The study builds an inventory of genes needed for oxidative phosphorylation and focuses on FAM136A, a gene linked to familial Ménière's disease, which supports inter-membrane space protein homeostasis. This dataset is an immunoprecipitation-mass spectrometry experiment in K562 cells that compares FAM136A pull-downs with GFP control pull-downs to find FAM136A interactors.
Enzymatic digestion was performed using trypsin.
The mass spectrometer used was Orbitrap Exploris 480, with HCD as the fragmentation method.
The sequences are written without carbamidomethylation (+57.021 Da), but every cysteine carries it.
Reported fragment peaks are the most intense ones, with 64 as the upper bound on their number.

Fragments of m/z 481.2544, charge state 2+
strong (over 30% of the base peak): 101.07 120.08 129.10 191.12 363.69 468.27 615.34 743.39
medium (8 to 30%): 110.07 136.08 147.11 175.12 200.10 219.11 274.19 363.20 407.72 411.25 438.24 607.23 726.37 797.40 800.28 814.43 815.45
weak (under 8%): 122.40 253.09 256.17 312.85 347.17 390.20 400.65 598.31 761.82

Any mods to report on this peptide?
No modification to report.

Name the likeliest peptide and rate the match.
#1 FAQFGHVR, probability 99%

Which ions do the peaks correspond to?
101.07: imm. Q
110.07: imm. H
120.08: imm. F
175.12: y1
191.12: a2
200.10: int(AQ)
219.11: b2
274.19: y2
347.17: b3
363.69: y6-NH3^2
407.72: y7^2
411.25: y3
468.27: y4
598.31: y5-NH3
615.34: y5
726.37: y6-NH3
743.39: y6
797.40: y7-NH3
814.43: y7

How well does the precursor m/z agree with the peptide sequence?
Using the theoretical m/z of 481.2538, one obtains an error of +1.3 ppm.

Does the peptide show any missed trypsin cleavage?
No, none.

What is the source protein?
SRA stem-loop-interacting RNA-binding protein, mitochondrial (SLIRP, Q9GZT3), residues 39 to 46.